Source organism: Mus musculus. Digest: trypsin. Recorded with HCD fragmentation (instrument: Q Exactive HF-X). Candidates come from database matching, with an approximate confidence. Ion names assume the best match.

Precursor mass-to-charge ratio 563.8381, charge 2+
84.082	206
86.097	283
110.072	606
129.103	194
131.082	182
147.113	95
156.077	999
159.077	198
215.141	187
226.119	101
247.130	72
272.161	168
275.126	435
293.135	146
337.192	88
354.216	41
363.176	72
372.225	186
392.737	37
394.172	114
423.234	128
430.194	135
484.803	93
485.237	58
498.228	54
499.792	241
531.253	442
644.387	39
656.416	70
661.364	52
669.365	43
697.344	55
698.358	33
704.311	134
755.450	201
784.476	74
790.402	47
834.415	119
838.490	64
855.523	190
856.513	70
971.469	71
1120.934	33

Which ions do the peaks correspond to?
147.11  y1 +K
372.23  y3 +PQ
656.42  y5 +RK
784.48  y6 +Q
392.74  y6^2+
855.52  y7 +A
484.80  y8^2+ +L
159.08  b2 +SA
272.16  b3 +L
755.45  b7
129.10  y1-H2O
354.22  y3-H2O
838.49  y7-NH3
131.08  a2
84.08  Imm-K-NH3
86.10  Imm-L/I

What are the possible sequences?
SALAQRKPQK
Confidence: 0.99

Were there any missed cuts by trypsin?
Missed cleavage count: 1; located after R6.